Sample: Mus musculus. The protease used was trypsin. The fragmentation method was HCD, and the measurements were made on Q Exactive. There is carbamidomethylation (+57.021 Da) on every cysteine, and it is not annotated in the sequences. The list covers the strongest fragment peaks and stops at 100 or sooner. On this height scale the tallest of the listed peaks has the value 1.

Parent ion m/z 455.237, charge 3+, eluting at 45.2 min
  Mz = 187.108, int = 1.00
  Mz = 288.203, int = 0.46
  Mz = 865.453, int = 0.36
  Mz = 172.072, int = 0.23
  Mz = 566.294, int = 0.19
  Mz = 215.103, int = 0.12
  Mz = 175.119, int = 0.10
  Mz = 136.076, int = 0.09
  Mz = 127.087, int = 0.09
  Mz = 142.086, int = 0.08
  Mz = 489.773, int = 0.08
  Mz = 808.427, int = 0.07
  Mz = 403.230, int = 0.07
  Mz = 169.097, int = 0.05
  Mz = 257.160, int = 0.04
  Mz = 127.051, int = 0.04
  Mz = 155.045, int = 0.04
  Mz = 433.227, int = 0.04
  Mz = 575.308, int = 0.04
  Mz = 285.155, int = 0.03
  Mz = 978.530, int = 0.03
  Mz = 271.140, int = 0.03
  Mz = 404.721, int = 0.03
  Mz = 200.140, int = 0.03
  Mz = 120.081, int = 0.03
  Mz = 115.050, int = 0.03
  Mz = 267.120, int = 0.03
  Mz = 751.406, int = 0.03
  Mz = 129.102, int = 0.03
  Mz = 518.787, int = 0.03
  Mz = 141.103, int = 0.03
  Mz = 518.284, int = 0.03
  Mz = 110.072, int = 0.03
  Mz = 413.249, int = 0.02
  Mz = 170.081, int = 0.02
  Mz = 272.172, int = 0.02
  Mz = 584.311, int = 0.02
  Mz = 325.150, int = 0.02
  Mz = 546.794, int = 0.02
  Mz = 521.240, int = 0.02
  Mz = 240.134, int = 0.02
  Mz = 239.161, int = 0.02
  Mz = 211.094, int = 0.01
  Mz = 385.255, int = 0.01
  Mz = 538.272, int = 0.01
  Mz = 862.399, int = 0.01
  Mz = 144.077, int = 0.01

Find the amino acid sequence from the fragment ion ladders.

Charge 3+ and m/z 455.237 put the neutral mass of the precursor at 1362.689 Da.

y-ion series, C-terminus onward, starting at 19.018 (water plus a proton):
y1 175.119: +156.101 = R
y2 288.203: +113.084 = L/I
y3 403.230: +115.027 = D
y4 566.294: +163.064 = Y
y 808.427: +242.133 = tentatively E + L/I, or K + N, order unknown
y 865.453: +57.026 = G
y 978.530: +113.077 = L/I
Intact peptide (MH+) less the final y ion: 385.17 = residues left unassigned

From these steps alone: (385.17 Da)LG(242.133 Da)YDLR. I and L are not distinguished.

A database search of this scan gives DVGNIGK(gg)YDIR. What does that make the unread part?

DVGN accounts for the 385.17 gap (calc. 385.160).
K(gg) accounts for the 242.133 gap (calc. 242.138).
Calculated mass 1362.689 Da; observed 1362.689 Da.

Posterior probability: 99%
Labelled peaks: 175.119 y1+, 288.203 y2+, 403.230 y3+, 566.294 y4+, 808.427 y5+, 404.721 y5++, 865.453 y6+, 433.227 y6++, 978.530 y7+, 489.773 y7++, 546.794 y8++, 575.308 y9++, 215.103 b2+, 187.108 a2+, 144.077 int. GN-CO, 172.072 int. GN, 271.140 int. VGN, 285.155 int. GNI, 413.249 int. IGK(gg), 136.076 immonium Y